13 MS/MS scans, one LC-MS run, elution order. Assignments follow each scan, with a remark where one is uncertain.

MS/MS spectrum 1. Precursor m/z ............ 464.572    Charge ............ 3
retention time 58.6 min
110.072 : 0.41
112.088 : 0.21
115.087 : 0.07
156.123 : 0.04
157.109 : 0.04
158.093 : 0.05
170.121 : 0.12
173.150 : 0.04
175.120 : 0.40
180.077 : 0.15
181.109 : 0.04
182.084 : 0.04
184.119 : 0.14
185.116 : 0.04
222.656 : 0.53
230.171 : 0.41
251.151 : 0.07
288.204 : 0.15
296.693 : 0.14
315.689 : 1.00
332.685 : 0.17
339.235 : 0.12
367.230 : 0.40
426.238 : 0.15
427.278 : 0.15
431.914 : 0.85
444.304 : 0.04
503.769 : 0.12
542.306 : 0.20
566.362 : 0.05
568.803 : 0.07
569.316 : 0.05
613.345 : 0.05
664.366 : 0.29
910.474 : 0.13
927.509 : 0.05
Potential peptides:
* (+229.16)-HLS(+79.97)DADRLR (near certain)
PTMs: a TMT 6/10/11-plex tag on the N-terminus and phosphorylation on S3
Share of listed intensity explained: 83%
Ions assigned:
Imm-H	110.072
Imm-R-NH3	112.088
y1-H2O	157.109
y1-NH3	158.093
y1	175.120
b1^2	184.119
y3^2	222.656
whole tag	230.171
y2	288.204
y5^2	315.689
b4-H3PO4^2	332.685
a1	339.235
b1	367.230
y3-NH3	427.278
prec-H3PO4^3	431.914
y3	444.304
b7-H3PO4^2	503.769
y4-NH3	542.306
y5-NH3	613.345
b4-H3PO4	664.366
y8-H3PO4	927.509

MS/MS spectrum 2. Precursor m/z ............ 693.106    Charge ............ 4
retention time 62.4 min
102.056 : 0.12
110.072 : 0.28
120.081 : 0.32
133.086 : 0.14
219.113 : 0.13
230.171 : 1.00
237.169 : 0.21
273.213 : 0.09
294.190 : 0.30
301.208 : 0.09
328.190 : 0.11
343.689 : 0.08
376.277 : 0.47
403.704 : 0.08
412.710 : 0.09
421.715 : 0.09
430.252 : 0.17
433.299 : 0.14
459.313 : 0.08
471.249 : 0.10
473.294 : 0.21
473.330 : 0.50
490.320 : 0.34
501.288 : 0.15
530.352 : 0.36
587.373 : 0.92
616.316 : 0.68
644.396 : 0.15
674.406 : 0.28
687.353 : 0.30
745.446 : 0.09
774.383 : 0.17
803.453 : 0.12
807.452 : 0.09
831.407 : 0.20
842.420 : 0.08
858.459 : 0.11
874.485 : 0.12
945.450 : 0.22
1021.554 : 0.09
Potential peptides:
* (+229.16)-AEADASGNLTK(+229.16)ES(+79.97)PDTNGPK(+229.16) (very likely)
* (+229.16)-AEADASGNLT(+79.97)K(+229.16)ESPDTNGPK(+229.16) (long shot)
These differ only in where the modification sits.
PTMs: a TMT 6/10/11-plex tag on the N-terminus, a TMT 6/10/11-plex tag on K11, phosphorylation on S13 and a TMT 6/10/11-plex tag on K20
Share of listed intensity explained: 58%
Ions assigned for the first candidate:
Imm-E	102.056
whole tag	230.171
y2^2	237.169
a1	273.213
b1	301.208
y1	376.277
b2	430.252
TK(+229.16) internal	459.313
a3	473.294
y2	473.330
b3	501.288
y3	530.352
b4	616.316
y4	644.396
b5	687.353
y5	745.446
b6	774.383
y11-H3PO4^2	807.452
b7	831.407
b8	945.450

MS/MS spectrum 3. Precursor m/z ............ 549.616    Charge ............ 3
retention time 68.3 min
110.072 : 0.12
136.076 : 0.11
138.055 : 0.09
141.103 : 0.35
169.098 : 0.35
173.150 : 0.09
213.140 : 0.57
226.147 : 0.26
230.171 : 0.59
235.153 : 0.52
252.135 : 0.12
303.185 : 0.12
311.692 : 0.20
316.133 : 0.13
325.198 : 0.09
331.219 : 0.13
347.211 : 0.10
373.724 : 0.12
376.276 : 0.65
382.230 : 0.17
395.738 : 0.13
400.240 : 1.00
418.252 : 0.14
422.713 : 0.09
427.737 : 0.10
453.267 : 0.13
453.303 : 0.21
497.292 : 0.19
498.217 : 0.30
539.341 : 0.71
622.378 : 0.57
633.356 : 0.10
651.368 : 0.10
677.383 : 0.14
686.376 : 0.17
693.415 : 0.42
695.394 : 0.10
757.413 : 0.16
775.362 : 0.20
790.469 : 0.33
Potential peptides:
* (+229.16)-TS(+79.97)PPTPAM(+15.99)YK(+229.16) (very likely)
* (+229.16)-TSPPT(+79.97)PAM(+15.99)YK(+229.16) (long shot)
These differ only in where the modification sits.
PTMs: a TMT 6/10/11-plex tag on the N-terminus, phosphorylation on S2, oxidation on M8 and a TMT 6/10/11-plex tag on K10
Share of listed intensity explained: 59%
Ions assigned for the first candidate:
Imm-Y	136.076
whole tag	230.171
PAM(+15.99) internal	316.133
b1	331.219
y1	376.276
y5-CH4SO^2	395.738
b2-H3PO4	400.240
y5^2	427.737
b3-H3PO4	497.292
b2	498.217
y2	539.341
y3-CH4SO	622.378
y3	686.376
y4-CH4SO	693.415
b5-H3PO4	695.394
y4	757.413
b5-H2O	775.362
y5-CH4SO	790.469

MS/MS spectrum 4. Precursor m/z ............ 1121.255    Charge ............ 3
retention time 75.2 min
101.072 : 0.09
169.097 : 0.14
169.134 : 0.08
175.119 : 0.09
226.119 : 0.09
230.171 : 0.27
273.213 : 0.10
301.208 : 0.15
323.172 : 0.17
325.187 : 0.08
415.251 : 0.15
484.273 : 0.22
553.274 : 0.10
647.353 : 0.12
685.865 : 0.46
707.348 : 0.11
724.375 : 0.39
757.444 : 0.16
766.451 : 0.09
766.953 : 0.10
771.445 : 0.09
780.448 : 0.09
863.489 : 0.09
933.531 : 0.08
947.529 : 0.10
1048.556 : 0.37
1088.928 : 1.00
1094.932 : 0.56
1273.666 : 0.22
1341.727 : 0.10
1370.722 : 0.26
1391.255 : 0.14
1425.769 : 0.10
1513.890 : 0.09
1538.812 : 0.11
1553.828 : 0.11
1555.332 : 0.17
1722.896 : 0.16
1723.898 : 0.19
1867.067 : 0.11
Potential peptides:
* (+229.16)-ANS(+79.97)VQAARPAPAPVPSPAPPQPVQPGPPGGSR (very likely)
PTMs: a TMT 6/10/11-plex tag on the N-terminus and phosphorylation on S3
Share of listed intensity explained: 59%
Ions assigned:
Imm-Q	101.072
PA internal	169.097
y1	175.119
PQ internal	226.119
whole tag	230.171
a1	273.213
b1	301.208
PPQ internal	323.172
QPV internal	325.187
b2	415.251
b3-H3PO4	484.273
y6-NH3	553.274
PPQPVQ internal	647.353
y14^2	685.865
y8-NH3	707.348
y8	724.375
b14-H3PO4^2	771.445
b16-H3PO4^2	863.489
b18-H3PO4^2	947.529
y11	1048.556
y13	1273.666
y14	1370.722
y16	1538.812
y18	1722.896
y18 isotope	1723.898

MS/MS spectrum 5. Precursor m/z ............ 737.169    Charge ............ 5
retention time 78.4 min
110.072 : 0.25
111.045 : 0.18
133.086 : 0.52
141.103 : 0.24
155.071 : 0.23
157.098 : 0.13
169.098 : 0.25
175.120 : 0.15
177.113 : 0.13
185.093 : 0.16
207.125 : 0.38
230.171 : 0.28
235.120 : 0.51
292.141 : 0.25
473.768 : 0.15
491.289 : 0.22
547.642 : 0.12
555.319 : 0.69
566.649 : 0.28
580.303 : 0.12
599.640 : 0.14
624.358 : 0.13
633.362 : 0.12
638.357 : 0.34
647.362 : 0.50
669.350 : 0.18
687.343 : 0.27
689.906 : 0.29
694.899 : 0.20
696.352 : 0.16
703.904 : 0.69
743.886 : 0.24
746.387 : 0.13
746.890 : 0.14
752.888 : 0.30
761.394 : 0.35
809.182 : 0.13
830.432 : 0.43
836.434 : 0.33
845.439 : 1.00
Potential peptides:
* (+229.16)-AS(+79.97)RPLSASQPSLPHGVPAPSPAASARPASSST(+79.97)PR (long shot)
* (+229.16)-AS(+79.97)RPLSASQPSLPHGVPAPSPAASARPASSS(+79.97)TPR (long shot)
* (+229.16)-AS(+79.97)RPLSASQPSLPHGVPAPSPAASARPAS(+79.97)SSTPR (long shot)
* (+229.16)-AS(+79.97)RPLSASQPSLPHGVPAPSPAASARPASS(+79.97)STPR (long shot)
These differ only in where the modification sits.
Ions assigned for the first candidate:
Imm-H	110.072
PA-CO internal	141.103
GV internal	157.098
PA internal	169.098
y1	175.120
PS internal	185.093
PH-CO internal	207.125
whole tag	230.171
PH internal	235.120
PHG internal	292.141
b8-H3PO4^2	491.289
b9-H3PO4^2	555.319
b14^3	580.303
b11-H3PO4^2	647.362
y14-H3PO4^2	669.350
y7-H3PO4	687.343
b11^2	696.352
b12-H3PO4^2	703.904
b12-H2O^2	743.886
b12^2	752.888
y16-H3PO4^2	761.394
y18-H3PO4^2	845.439

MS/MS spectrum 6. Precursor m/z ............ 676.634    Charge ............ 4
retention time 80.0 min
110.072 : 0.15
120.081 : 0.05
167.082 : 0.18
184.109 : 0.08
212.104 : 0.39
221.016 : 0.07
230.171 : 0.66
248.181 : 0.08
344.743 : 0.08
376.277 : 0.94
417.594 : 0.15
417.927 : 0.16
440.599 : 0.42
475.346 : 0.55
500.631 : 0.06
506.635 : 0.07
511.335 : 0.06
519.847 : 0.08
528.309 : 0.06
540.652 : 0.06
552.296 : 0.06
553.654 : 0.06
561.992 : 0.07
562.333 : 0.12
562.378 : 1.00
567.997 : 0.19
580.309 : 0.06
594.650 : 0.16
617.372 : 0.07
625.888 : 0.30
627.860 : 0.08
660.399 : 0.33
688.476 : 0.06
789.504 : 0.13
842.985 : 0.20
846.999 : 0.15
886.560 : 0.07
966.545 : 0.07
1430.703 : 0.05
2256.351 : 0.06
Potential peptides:
* (+229.16)-TK(+229.16)PPRPDS(+79.97)PTTTPNISVK(+229.16) (near certain)
PTMs: a TMT 6/10/11-plex tag on the N-terminus, a TMT 6/10/11-plex tag on K2, phosphorylation on S8 and a TMT 6/10/11-plex tag on K18
Share of listed intensity explained: 67%
Ions assigned:
PN-CO internal	184.109
PN internal	212.104
whole tag	230.171
b2^2	344.743
y1	376.277
b7^3	417.594
b7^3 isotope	417.927
y2	475.346
b5-NH3^2	511.335
b5^2	519.847
y3	562.378
b7-NH3^2	617.372
b7^2	625.888
b8-H3PO4^2	660.399
b2	688.476
y5	789.504
y6	886.560

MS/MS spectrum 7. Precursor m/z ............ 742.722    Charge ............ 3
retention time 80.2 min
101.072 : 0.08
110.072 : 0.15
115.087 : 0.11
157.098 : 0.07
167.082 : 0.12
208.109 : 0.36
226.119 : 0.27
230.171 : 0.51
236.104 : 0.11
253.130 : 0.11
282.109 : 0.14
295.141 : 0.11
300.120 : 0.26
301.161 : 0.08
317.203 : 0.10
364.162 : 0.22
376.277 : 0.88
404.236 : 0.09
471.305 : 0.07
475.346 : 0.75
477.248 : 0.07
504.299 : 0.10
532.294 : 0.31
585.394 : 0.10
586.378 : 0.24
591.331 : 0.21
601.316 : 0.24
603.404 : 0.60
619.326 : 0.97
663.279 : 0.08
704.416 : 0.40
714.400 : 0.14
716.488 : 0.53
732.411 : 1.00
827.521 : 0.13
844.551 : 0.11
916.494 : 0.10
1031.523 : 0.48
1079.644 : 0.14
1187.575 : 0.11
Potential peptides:
* (+229.16)-SSQSLPSDSS(+79.97)PQLQVK(+229.16) (very likely)
* (+229.16)-SSQSLPSDS(+79.97)SPQLQVK(+229.16) (long shot)
These differ only in where the modification sits.
PTMs: a TMT 6/10/11-plex tag on the N-terminus, phosphorylation on S10 and a TMT 6/10/11-plex tag on K16
Share of listed intensity explained: 84%
Ions assigned for the first candidate:
Imm-Q	101.072
PQ internal	226.119
whole tag	230.171
PSD-H2O internal	282.109
PSD internal	300.120
b1	317.203
y1	376.277
b2	404.236
y6^2	471.305
y2	475.346
a3	504.299
b3	532.294
y3-H2O	585.394
y3-NH3	586.378
a4	591.331
b4-H2O	601.316
y3	603.404
b4	619.326
a5	704.416
b5-H2O	714.400
y4	716.488
b5	732.411
y5-NH3	827.521
y5	844.551
b7	916.494
b8	1031.523
b10-H3PO4	1187.575

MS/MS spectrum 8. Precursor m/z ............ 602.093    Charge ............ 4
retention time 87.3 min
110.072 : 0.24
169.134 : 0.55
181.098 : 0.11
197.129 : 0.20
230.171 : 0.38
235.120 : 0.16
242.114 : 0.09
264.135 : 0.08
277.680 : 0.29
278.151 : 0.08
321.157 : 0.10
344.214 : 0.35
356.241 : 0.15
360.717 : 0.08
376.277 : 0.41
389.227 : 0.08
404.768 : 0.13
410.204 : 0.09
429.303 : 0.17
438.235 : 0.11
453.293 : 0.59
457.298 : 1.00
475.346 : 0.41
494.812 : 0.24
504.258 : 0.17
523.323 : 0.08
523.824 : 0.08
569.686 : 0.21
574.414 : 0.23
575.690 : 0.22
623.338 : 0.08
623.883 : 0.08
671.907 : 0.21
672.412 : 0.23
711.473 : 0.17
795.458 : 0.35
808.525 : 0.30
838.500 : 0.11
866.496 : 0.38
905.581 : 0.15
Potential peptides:
* (+229.16)-NLPPSGAVPVTGT(+79.97)PPHVVK(+229.16) (near certain)
PTMs: a TMT 6/10/11-plex tag on the N-terminus, phosphorylation on T13 and a TMT 6/10/11-plex tag on K19
Share of listed intensity explained: 82%
Ions assigned:
Imm-H	110.072
VP-CO internal	169.134
VP internal	197.129
whole tag	230.171
PH internal	235.120
PSG internal	242.114
b1	344.214
y4^2	356.241
y1	376.277
y5^2	404.768
PPSGA internal	410.204
a2	429.303
y6^2	453.293
b2	457.298
y2	475.346
y7-H3PO4^2	494.812
y8-H3PO4^2	523.323
y8-H3PO4^2 isotope	523.824
y3	574.414
y11-H3PO4^2	671.907
y11-H3PO4^2 isotope	672.412
y4	711.473
b6	795.458
y5	808.525
a7	838.500
b7	866.496
y6	905.581

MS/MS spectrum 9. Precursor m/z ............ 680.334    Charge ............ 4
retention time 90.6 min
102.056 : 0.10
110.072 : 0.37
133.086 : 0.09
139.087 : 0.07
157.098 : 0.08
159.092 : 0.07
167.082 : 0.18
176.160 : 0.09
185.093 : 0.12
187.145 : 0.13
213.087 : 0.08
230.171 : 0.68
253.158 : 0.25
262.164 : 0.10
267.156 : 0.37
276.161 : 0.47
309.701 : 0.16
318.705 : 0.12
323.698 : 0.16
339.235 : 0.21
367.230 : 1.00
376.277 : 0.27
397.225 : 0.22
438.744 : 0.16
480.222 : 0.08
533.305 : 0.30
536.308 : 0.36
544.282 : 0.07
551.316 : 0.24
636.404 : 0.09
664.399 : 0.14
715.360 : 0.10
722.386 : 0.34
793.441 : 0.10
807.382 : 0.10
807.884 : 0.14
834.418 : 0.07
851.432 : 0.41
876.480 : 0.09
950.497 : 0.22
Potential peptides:
* (+229.16)-HPSIETLDS(+79.97)PTGSHVEWC(+57.02)K(+229.16) (toss-up)
* (+229.16)-HPSIET(+79.97)LDSPTGSHVEWC(+57.02)K(+229.16) (toss-up)
These differ only in where the modification sits.
Ions assigned for the first candidate:
Imm-E	102.056
Imm-H	110.072
PS-CO internal	157.098
Imm-W	159.092
PS-H2O internal	167.082
PS internal	185.093
whole tag	230.171
b3-H2O^2	267.156
b3^2	276.161
b4-H2O^2	323.698
a1	339.235
b1	367.230
y1	376.277
b5^2	397.225
b6-H2O^2	438.744
PTGSH internal	480.222
b3-H2O	533.305
y2	536.308
y6^2	544.282
b3	551.316
a4	636.404
b4	664.399
y10^2	715.360
y3	722.386
b5	793.441
b13-H2O^2	807.382
b13-H2O^2 isotope	807.884
y4	851.432
b6-H2O	876.480
y5	950.497

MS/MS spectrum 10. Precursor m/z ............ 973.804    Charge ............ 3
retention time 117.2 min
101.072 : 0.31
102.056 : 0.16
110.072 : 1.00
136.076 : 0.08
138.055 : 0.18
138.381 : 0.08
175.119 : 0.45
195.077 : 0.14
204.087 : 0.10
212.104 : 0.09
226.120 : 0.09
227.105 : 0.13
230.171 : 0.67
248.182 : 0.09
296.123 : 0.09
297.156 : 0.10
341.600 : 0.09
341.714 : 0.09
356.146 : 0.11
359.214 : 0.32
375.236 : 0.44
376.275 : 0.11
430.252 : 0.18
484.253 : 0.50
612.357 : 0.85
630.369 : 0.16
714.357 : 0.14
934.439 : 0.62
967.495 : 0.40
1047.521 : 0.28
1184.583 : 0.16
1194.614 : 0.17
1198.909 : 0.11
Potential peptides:
* (+229.16)-EALS(+79.97)PEEVQSVQEHLGYHSDSLR (very likely)
PTMs: a TMT 6/10/11-plex tag on the N-terminus and phosphorylation on S4
Share of listed intensity explained: 76%
Ions assigned:
Imm-Q	101.072
Imm-E	102.056
Imm-H	110.072
Imm-Y	136.076
y1	175.119
PE internal	227.105
whole tag	230.171
PEE internal	356.146
b1	359.214
y3	375.236
b2	430.252
b4-H3PO4	612.357
y6	714.357
y8	934.439
b7-H3PO4	967.495
y9	1047.521
y10	1184.583
b9-H3PO4	1194.614

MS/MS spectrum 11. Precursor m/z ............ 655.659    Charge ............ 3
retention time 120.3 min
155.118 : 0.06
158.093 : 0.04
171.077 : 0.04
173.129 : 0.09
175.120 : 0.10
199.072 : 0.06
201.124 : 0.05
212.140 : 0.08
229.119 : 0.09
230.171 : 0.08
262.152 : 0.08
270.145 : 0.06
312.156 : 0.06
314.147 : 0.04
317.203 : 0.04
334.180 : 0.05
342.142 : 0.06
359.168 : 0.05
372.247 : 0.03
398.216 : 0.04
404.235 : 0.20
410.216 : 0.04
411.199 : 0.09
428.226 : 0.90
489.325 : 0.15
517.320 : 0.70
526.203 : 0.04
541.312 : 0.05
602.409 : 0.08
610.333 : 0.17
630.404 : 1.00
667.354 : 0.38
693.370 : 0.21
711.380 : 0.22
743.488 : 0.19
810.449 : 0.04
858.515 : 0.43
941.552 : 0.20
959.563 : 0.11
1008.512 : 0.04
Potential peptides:
* (+229.16)-SSLLLDTVTS(+79.97)IPS(+79.97)SR (toss-up)
* (+229.16)-SSLLLDTVT(+79.97)SIPS(+79.97)SR (toss-up)
These differ only in where the modification sits.
Ions assigned for the first candidate:
y1-NH3	158.093
SL-CO internal	173.129
y1	175.120
SL internal	201.124
LD internal	229.119
whole tag	230.171
y2	262.152
b1	317.203
b2	404.235
y4-H3PO4	428.226
a3	489.325
b3	517.320
y4	526.203
y5-H3PO4	541.312
a4	602.409
b4	630.404
b5	743.488
b6	858.515
b7-H2O	941.552
b7	959.563

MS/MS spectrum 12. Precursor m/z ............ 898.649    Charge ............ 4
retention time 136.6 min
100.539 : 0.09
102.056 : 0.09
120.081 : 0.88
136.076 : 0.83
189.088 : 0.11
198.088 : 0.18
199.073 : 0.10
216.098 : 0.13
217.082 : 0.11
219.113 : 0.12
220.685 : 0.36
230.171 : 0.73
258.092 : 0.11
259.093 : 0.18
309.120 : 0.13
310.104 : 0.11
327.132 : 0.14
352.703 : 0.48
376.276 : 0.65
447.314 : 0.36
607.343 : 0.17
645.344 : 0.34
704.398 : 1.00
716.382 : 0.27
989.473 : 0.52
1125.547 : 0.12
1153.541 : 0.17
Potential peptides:
* (+229.16)-EGTQASEGYFSQSQEEEFAQS(+79.97)EEPC(+57.02)AK(+229.16) (long shot)
* (+229.16)-EGTQASEGY(+79.97)FSQSQEEEFAQSEEPC(+57.02)AK(+229.16) (long shot)
* (+229.16)-EGTQASEGYFS(+79.97)QSQEEEFAQSEEPC(+57.02)AK(+229.16) (long shot)
* (+229.16)-EGTQASEGYFSQS(+79.97)QEEEFAQSEEPC(+57.02)AK(+229.16) (long shot)
These differ only in where the modification sits.
Ions assigned for the first candidate:
Imm-E	102.056
Imm-F	120.081
Imm-Y	136.076
SE-CO internal	189.088
SQ-H2O internal	198.088
SE-H2O internal	199.073
SQ internal	216.098
SE internal	217.082
FA internal	219.113
whole tag	230.171
PC(+57.02) internal	258.092
EE internal	259.093
y4^2	352.703
y1	376.276
y2	447.314
y3	607.343
b4	645.344
y4	704.398
b5	716.382
b8	989.473

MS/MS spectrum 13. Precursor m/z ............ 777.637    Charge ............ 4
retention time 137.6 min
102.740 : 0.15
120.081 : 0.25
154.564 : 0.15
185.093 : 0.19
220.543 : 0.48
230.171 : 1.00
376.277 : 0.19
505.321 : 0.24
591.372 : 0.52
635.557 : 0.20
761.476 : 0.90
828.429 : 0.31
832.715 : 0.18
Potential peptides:
* (+229.16)-TLFLGIPDENFEDHSAPPS(+79.97)PEEK(+229.16) (toss-up)
* (+229.16)-TLFLGIPDENFEDHS(+79.97)APPSPEEK(+229.16) (long shot)
These differ only in where the modification sits.
Ions assigned for the first candidate:
Imm-F	120.081
whole tag	230.171
y1	376.277
y2	505.321
b3	591.372
b5	761.476

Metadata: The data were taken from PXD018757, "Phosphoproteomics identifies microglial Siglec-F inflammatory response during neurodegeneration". This one is from Mus musculus. Proteins were cut into peptides with trypsin. Note that fragmentation was by HCD.